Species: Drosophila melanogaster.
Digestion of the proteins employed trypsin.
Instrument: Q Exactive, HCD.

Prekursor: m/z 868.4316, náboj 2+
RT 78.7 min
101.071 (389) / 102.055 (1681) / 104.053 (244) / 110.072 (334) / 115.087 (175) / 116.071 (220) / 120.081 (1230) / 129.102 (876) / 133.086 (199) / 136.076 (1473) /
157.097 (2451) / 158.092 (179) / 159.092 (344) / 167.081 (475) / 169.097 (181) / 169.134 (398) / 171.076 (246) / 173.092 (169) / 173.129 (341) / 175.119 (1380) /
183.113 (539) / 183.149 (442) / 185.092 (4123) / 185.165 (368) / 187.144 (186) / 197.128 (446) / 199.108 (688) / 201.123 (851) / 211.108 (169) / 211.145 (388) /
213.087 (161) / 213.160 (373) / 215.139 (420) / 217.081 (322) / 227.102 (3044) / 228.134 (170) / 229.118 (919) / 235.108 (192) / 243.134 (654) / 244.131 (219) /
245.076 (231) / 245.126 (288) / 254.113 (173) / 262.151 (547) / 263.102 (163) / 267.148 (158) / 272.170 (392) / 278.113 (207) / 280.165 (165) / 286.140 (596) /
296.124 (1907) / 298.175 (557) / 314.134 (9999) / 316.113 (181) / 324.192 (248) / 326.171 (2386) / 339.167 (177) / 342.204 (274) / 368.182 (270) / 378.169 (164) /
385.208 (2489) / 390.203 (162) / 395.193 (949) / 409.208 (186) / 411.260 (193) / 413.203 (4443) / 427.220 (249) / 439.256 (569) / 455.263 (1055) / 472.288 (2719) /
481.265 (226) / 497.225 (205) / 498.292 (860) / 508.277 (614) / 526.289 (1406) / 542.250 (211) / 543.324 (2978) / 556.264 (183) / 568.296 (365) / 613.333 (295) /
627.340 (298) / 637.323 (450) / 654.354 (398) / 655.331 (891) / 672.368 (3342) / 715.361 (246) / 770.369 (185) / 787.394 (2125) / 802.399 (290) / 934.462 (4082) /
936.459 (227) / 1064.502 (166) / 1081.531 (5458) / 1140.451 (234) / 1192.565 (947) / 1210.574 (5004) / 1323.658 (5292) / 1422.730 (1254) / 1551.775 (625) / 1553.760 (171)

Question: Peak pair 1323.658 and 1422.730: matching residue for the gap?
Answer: Measured gap 99.072 versus residue mass 99.068: a match to valine (V).

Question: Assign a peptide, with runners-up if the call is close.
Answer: SPEVLEFFDEAPISR
Estimated confidence: secure, 99%
Alternative assignments: none found

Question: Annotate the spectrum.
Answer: immonium E 102.055 | immonium F 120.081 | a2 157.097 | y1-17 158.092 | b2-18 167.081 | internal AP 169.097 | internal IS-28 173.129 | y1 175.119 | internal IS-18 183.113 | internal PI-28 183.149 | b2 185.092 | internal VL-28 185.165 | internal PE-28 199.108 | internal IS 201.123 | internal EV-18 211.108 | internal PI 211.145 | internal VL 213.160 | internal LE-28 215.139 | internal DE-28 217.081 | internal PE 227.102 | internal EV 229.118 | internal FD-28 235.108 | internal LE 243.134 | internal DE 245.076 | y2-17 245.126 | y2 262.151 | internal FD 263.102 | internal PIS-18 280.165 | a3 286.140 | b3-18 296.124 | internal PIS 298.175 | b3 314.134 | internal DEA 316.113 | internal EVL-18 324.192 | internal PEV 326.171 | internal EVL 342.204 | a4 385.208 | internal LEF 390.203 | b4-18 395.193 | b4 413.203 | internal PEVL 439.256 | y4-17 455.263 | y4 472.288 | a5 498.292 | b5-18 508.277 | b5 526.289 | y5 543.324 | internal PEVLE 568.296 | b6-18 637.323 | y6-18 654.354 | b6 655.331 | y6 672.368 | y7-17 770.369 | y7 787.394 | b7 802.399 | y8 934.462 | b9 1064.502 | y9 1081.531 | y10-18 1192.565 | y10 1210.574 | y11 1323.658 | y12 1422.730 | y13 1551.775

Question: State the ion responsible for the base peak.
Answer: The signal at m/z 314.134 corresponds to b3, namely the first 3 residues (SPE), charge 1+.

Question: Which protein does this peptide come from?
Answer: RE13429p (CG10634, Q8IGW2), residues 214 to 228; it is shared, with other genes numbering 1.